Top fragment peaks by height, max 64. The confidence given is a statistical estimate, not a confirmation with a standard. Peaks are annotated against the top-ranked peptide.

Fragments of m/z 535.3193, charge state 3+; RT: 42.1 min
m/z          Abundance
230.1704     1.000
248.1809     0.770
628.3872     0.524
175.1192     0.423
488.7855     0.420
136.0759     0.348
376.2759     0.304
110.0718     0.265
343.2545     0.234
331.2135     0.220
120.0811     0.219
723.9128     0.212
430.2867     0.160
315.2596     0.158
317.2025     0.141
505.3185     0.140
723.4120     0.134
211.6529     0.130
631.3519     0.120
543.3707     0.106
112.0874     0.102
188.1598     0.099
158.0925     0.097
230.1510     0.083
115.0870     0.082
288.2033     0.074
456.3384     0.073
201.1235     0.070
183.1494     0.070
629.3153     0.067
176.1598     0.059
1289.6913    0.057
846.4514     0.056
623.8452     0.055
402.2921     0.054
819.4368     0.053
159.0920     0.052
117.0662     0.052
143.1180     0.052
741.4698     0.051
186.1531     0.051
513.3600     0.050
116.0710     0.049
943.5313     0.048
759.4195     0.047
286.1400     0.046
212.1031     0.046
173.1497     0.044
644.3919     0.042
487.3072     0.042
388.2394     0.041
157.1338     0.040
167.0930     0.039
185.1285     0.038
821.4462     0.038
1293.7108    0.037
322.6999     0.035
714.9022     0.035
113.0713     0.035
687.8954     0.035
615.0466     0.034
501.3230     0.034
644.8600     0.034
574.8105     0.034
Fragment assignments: 230.1704 -> intact tag | 628.3872 -> b4 | 488.7855 -> y6(2+) | 376.2759 -> y1 | 343.2545 -> b1 | 331.2135 -> y3(2+) | 315.2596 -> a1 | 505.3185 -> y2 | 631.3519 -> y9(2+) | 112.0874 -> imm(R-NH3) | 456.3384 -> b2 | 846.4514 -> y5-NH3 | 741.4698 -> b5 | 513.3600 -> b3 | 943.5313 -> b7 | 759.4195 -> y4-NH3 | 286.1400 -> internal IGD | 644.3919 -> y3-NH3 | 487.3072 -> y2-H2O | 322.6999 -> y3-NH3(2+) | 574.8105 -> y8(2+)
Match: [TMT6plex]-IIGDLSDREK[TMT6plex] 99%
PTMs: a TMT 6/10/11-plex tag on the N-terminus and a TMT 6/10/11-plex tag on K10
Calculated mass: 1602.9347 Da
Precursor error: +0.9 ppm
Share of listed intensity explained: 45%
Bond coverage: 8 of 9
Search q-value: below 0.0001
Protein match: Circadian clock oscillator protein KaiB (kaiB, Q79PF5)
Protein positions: 75-84
Order taken from the database: S6-D7

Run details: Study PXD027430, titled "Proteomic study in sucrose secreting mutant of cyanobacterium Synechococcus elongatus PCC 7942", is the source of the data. Sample: Synechococcus elongatus PCC 7942 = FACHB-805. Conditions of this sample: strain: PCC 7942. Proteolytic enzyme: trypsin. The data come from Q Exactive HF.